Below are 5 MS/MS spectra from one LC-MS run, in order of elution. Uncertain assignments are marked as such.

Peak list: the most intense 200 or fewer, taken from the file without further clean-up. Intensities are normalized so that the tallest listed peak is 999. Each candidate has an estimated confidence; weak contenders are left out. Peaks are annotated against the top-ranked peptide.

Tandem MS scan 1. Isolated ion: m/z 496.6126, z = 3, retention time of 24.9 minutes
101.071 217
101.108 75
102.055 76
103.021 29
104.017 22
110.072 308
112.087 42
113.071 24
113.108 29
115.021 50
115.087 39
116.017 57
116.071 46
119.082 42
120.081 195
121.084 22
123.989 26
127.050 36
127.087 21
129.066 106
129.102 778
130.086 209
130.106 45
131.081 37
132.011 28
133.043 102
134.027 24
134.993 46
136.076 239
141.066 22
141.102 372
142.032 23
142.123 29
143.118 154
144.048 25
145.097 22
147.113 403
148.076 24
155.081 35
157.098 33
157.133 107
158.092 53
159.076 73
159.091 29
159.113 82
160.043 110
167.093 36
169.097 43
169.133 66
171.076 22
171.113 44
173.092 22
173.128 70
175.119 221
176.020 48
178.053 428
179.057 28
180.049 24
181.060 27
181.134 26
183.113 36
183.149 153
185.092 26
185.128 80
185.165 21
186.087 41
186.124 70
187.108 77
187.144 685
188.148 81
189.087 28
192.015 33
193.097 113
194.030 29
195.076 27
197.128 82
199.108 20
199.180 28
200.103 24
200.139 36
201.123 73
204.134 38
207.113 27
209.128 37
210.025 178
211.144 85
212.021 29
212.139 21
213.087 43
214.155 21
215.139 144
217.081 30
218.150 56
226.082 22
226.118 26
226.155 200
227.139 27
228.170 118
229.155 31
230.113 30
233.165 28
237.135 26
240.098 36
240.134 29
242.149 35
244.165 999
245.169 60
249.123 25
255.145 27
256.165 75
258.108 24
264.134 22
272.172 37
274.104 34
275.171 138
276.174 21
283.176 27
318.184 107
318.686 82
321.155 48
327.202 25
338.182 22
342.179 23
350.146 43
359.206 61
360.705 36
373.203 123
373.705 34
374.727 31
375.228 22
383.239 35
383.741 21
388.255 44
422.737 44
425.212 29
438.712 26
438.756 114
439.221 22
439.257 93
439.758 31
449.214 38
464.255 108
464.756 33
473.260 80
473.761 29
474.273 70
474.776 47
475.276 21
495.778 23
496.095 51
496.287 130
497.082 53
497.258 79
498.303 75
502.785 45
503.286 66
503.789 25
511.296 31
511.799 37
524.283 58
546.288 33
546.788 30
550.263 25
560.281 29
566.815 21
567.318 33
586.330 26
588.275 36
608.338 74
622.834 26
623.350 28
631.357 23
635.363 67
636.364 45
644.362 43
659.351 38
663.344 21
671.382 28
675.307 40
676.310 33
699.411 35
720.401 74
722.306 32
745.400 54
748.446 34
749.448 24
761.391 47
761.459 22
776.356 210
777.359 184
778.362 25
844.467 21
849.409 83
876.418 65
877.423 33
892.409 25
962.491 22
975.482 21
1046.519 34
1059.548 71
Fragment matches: 147.113 = y1 +K, 244.165 = y2 +P, 644.362 = y6, 186.124 = b1 +[+57.0215]-K, 283.176 = b2 +P, 608.338 = b5 +LPD, 745.400 = b6 +H, 373.203 = b6²⁺, 844.467 = b7 +V, 422.737 = b7²⁺, 473.260 = b8²⁺ +T, 622.834 = b11²⁺ +IAD, 129.102 = y1-H2O, 130.086 = y1-NH3, 226.155 = y2-H2O, 227.139 = y2-NH3, 464.255 = b8-H2O²⁺, 338.182 = int. HVT, 350.146 = int. PDH, 449.214 = int. PDHV, 550.263 = int. PDHVT, 560.281 = int. PLPDH, 659.351 = int. PLPDHV, 663.344 = int. PDHVTI, 101.108 = immonium K, 110.072 = immonium H, 130.106 = y1-H2O 13C, 245.169 = y2 13C, 373.705 = b6²⁺ 13C, 464.756 = b8-H2O²⁺ 13C, 473.761 = b8²⁺ 13C
Matches:
- [+57.0215]-KPLPDHVTIADPK, probability 55%
- K[+57.0215]PLPDHVTIADPK, probability 15%
Too few site-determining ions to place the modification firmly.

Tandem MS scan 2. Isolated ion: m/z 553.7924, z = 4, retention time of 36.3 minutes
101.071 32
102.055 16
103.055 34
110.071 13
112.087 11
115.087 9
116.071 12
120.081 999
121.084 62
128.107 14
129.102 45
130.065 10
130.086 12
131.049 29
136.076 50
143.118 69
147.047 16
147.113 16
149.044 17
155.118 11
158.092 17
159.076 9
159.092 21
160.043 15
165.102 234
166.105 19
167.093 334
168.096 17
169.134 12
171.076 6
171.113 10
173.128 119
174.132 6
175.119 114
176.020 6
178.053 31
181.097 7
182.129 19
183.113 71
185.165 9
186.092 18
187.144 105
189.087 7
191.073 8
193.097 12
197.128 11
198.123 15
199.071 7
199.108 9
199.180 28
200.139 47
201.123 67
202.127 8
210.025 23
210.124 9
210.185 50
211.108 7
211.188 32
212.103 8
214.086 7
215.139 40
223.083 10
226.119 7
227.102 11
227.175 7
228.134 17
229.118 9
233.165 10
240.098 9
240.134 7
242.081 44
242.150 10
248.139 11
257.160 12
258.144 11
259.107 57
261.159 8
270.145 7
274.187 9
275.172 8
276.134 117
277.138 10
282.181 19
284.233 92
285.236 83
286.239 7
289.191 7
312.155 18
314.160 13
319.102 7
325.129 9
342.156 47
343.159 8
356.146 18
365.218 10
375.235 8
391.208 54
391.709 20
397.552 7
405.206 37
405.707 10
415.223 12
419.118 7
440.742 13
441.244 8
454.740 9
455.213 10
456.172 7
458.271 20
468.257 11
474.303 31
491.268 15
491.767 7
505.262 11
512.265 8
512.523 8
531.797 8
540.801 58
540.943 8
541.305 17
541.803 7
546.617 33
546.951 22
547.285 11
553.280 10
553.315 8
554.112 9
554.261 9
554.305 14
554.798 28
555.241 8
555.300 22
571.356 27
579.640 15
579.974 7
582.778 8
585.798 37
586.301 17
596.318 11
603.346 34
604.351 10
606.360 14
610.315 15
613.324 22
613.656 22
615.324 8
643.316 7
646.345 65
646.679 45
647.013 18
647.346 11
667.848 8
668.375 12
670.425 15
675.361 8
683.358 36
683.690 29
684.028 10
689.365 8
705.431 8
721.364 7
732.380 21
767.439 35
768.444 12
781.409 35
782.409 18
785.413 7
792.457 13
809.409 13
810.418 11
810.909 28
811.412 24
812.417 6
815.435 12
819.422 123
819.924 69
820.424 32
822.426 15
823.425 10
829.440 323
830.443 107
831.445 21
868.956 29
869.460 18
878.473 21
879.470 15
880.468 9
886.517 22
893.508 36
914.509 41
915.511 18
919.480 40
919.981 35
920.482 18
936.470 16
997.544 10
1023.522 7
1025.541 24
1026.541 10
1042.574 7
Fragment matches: 175.119 = y1 +R, 274.187 = y2 +V, 375.235 = y3 +T, 474.303 = y4 +V, 603.346 = y5 +E, 732.380 = y6 +E, 829.440 = y7 +P, 415.223 = y7²⁺, 1023.522 = y8 +H[+57.0215], 512.265 = y8²⁺, 585.798 = y9²⁺ +F, 643.316 = y10²⁺ +D, 721.364 = y11²⁺ +R, 819.422 = y13²⁺ +PV, 546.617 = y13³⁺, 868.956 = y14²⁺ +V, 579.640 = y14³⁺, 646.345 = y16³⁺ +VT, 276.134 = b2 +FQ, 1042.574 = b9, 158.092 = y1-NH3, 257.160 = y2-NH3, 810.909 = y13-NH3²⁺, 259.107 = b2-NH3, 1025.541 = b9-NH3, 683.358 = b11-H2O²⁺, 248.139 = a2, 169.134 = int. VP-CO, 173.128 = int. VT-CO, 183.113 = int. VT-H2O, 197.128 = int. VP, 199.108 = int. PE-CO, 200.139 = int. QV-CO, 201.123 = int. VT, 211.108 = int. EV-H2O, 227.102 = int. PE, 228.134 = int. QV, 229.118 = int. EV, 314.160 = int. FH[+57.0215]-CO, 342.156 = int. FH[+57.0215], 356.146 = int. PEE, 455.213 = int. PEEV, 468.257 = int. PVRD, 615.324 = int. PVRDF, 809.409 = int. PVRDFH[+57.0215], 101.071 = immonium Q, 102.055 = immonium E, 110.071 = immonium H, 112.087 = immonium R-NH3, 120.081 = immonium F, 121.084 = immonium F 13C, 174.132 = int. VT-CO 13C, 202.127 = int. VT 13C, 277.138 = b2 13C, 343.159 = int. FH[+57.0215] 13C, 546.951 = y13³⁺ 13C, 547.285 = y13³⁺ 13C2, 579.974 = y14³⁺ 13C, 586.301 = y9²⁺ 13C, 604.351 = y5 13C, 646.679 = y16³⁺ 13C, 647.013 = y16³⁺ 13C2, 647.346 = y16³⁺ 13C3, 810.418 = int. PVRDFH[+57.0215] 13C, 811.412 = y13-NH3²⁺ 13C, 819.924 = y13²⁺ 13C, 820.424 = y13²⁺ 13C2, 830.443 = y7 13C, 831.445 = y7 13C2, 869.460 = y14²⁺ 13C, 1026.541 = b9-NH3 13C
Matches:
- FQVTVPVRDFH[+57.0215]PEEVTVR, probability 70%

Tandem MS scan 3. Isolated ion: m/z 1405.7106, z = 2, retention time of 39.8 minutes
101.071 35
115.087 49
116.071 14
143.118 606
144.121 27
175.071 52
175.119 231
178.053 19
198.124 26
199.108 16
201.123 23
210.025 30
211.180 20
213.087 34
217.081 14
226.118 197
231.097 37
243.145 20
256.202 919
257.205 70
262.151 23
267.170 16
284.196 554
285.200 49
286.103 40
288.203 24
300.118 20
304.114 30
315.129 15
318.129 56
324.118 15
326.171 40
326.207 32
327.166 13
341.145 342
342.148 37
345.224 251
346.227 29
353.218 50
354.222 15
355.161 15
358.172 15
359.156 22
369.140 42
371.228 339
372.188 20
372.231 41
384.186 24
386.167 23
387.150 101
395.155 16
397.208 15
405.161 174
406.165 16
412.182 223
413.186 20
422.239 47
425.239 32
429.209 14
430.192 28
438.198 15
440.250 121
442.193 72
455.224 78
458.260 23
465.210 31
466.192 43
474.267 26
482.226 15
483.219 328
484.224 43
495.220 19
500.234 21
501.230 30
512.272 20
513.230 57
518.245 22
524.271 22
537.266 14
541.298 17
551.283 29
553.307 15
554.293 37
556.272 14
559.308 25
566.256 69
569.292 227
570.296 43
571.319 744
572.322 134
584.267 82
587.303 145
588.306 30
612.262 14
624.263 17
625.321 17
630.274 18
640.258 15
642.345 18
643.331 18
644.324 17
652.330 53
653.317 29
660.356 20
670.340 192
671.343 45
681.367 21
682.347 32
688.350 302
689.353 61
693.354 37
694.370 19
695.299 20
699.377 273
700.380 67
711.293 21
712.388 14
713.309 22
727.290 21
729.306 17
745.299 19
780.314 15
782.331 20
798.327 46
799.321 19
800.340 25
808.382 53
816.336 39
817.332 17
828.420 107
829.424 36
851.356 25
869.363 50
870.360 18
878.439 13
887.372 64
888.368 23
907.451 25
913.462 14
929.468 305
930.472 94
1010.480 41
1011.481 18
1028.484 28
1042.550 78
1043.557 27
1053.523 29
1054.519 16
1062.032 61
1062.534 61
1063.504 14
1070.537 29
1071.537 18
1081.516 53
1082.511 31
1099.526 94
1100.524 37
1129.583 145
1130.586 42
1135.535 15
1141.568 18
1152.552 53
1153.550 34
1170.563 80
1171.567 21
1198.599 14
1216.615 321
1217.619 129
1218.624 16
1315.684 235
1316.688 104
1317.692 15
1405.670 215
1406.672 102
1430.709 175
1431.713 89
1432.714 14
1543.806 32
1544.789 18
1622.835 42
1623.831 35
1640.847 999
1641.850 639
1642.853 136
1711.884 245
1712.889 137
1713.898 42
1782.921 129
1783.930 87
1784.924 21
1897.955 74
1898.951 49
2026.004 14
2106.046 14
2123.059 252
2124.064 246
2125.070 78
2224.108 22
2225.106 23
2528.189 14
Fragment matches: 175.119 = y1 +R, 288.203 = y2 +I, 345.224 = y3 +G, 474.267 = y4 +E, 571.319 = y5 +P, 699.377 = y6 +Q, 828.420 = y7 +E, 929.468 = y8 +T, 1042.550 = y9 +L, 1129.583 = y10 +S, 1216.615 = y11 +S, 1315.684 = y12 +V, 1430.709 = y13 +D, 1543.806 = y14 +I, 1640.847 = y15 +P, 1711.884 = y16 +A, 1782.921 = y17 +A, 1897.955 = y18 +D, 2026.004 = y19 +Q, 2123.059 = y20 +P, 1062.032 = y20²⁺, 2224.108 = y21 +T, 284.196 = b2 +[+57.0215]-LL, 371.228 = b3 +S, 458.260 = b4 +S, 587.303 = b5 +E, 688.350 = b6 +T, 913.462 = b8 +PQ, 1028.484 = b9 +D, 1099.526 = b10 +A, 1170.563 = b11 +A, 553.307 = y5-H2O, 554.293 = y5-NH3, 681.367 = y6-H2O, 682.347 = y6-NH3, 1198.599 = y11-H2O, 1622.835 = y15-H2O, 2106.046 = y20-NH3, 1053.523 = y20-NH3²⁺, 353.218 = b3-H2O, 440.250 = b4-H2O, 569.292 = b5-H2O, 670.340 = b6-H2O, 1010.480 = b9-H2O, 1081.516 = b10-H2O, 1152.552 = b11-H2O, 143.118 = a1, 256.202 = a2, 559.308 = a5, 660.356 = a6, 1071.537 = a10, 175.071 = int. SS, 198.124 = int. PQ-CO, 199.108 = int. TP, 201.123 = int. LS, 213.087 = int. ET-H2O, 217.081 = int. SE, 226.118 = int. PQ, 231.097 = int. ET, 286.103 = int. SSE-H2O, 300.118 = int. SET-H2O, 304.114 = int. SSE, 315.129 = int. QDA, 318.129 = int. SET, 326.171 = int. PID, 327.166 = int. TPQ, 341.145 = int. PQD, 355.161 = int. EQP, 359.156 = int. TEQ, 386.167 = int. QDAA, 397.208 = int. APID, 405.161 = int. SSET, 412.182 = int. PQDA, 425.239 = int. PIDV, 442.193 = int. TPQD, 483.219 = int. PQDAA, 512.272 = int. PIDVS, 101.071 = immonium Q, 144.121 = a1 13C, 257.205 = a2 13C, 285.200 = b2 13C, 342.148 = int. PQD 13C, 346.227 = y3 13C, 354.222 = b3-H2O 13C, 372.231 = b3 13C, 406.165 = int. SSET 13C, 413.186 = int. PQDA 13C, 484.224 = int. PQDAA 13C, 570.296 = b5-H2O 13C, 572.322 = y5 13C, 588.306 = b5 13C, 671.343 = b6-H2O 13C, 689.353 = b6 13C, 700.380 = y6 13C, 829.424 = y7 13C, 930.472 = y8 13C, 1011.481 = b9-H2O 13C, 1043.557 = y9 13C, 1062.534 = y20²⁺ 13C, 1082.511 = b10-H2O 13C, 1100.524 = b10 13C, 1130.586 = y10 13C, 1153.550 = b11-H2O 13C, 1171.567 = b11 13C, 1217.619 = y11 13C, 1218.624 = y11 13C2, 1316.688 = y12 13C, 1317.692 = y12 13C2, 1431.713 = y13 13C, 1432.714 = y13 13C2, 1623.831 = y15-H2O 13C, 1641.850 = y15 13C, 1642.853 = y15 13C2, 1712.889 = y16 13C, 1713.898 = y16 13C2, 1783.930 = y17 13C, 1784.924 = y17 13C2, 1898.951 = y18 13C, 2124.064 = y20 13C, 2125.070 = y20 13C2, 2225.106 = y21 13C
Matches:
- [+57.0215]-LLSSETPQDAAPIDVSSLTEQPEGIR, probability 70%

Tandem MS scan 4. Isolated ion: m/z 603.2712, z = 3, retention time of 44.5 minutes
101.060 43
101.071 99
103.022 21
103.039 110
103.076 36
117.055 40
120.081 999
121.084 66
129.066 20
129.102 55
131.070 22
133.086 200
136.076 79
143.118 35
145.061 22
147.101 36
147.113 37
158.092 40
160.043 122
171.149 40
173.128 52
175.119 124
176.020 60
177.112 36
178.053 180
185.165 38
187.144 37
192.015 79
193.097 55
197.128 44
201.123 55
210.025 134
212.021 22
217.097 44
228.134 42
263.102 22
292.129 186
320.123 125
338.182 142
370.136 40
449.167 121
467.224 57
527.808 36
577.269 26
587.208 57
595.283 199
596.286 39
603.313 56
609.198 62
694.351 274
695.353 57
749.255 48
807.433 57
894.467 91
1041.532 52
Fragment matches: 175.119 = y1 +R, 338.182 = y2 +Y, 467.224 = y3 +E, 595.283 = y4 +Q, 694.351 = y5 +V, 807.433 = y6 +I, 894.467 = y7 +S, 1041.532 = y8 +F, 320.123 = b2 +[+57.0215]-DF, 449.167 = b3 +E, 609.198 = b4 +C[+57.0215], 158.092 = y1-NH3, 577.269 = y4-H2O, 749.255 = b6-H2O, 145.061 = a1, 292.129 = a2, 173.128 = int. SI-CO, 201.123 = int. SI, 228.134 = int. VQ, 101.071 = immonium Q, 120.081 = immonium F, 136.076 = immonium Y, 121.084 = immonium F 13C, 596.286 = y4 13C, 695.353 = y5 13C
Matches:
- [+57.0215]-DFEC[+57.0215]SAFSIVQEYR, probability 70%

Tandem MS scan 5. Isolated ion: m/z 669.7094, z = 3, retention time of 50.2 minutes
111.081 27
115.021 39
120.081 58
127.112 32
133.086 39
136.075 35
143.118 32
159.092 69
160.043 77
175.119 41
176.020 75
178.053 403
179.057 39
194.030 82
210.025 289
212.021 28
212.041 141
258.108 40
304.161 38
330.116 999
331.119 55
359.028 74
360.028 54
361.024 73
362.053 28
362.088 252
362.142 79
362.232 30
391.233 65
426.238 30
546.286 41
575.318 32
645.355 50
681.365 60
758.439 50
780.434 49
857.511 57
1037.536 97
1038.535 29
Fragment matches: 175.119 = y1 +R, 304.161 = y2 +E, 546.286 = y4 +LE, 645.355 = y5 +V, 758.439 = y6 +L, 857.511 = y7 +V, 681.365 = b6, 780.434 = b7 +V, 426.238 = b8²⁺ +A, 1037.536 = b10 +AD, 143.118 = a1, 1038.535 = b10 13C
Matches:
- [+57.0215]-LRAPDAVAADIVLVLEER, probability 60%

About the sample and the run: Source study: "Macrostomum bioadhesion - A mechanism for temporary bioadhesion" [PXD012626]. The analysed material came from Macrostomum lignano. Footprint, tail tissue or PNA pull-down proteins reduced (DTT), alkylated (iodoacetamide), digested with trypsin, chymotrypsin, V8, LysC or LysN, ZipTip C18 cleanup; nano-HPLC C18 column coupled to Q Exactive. Proteolysis: trypsin. The mass spectrometer used was Q Exactive, with HCD as the fragmentation method.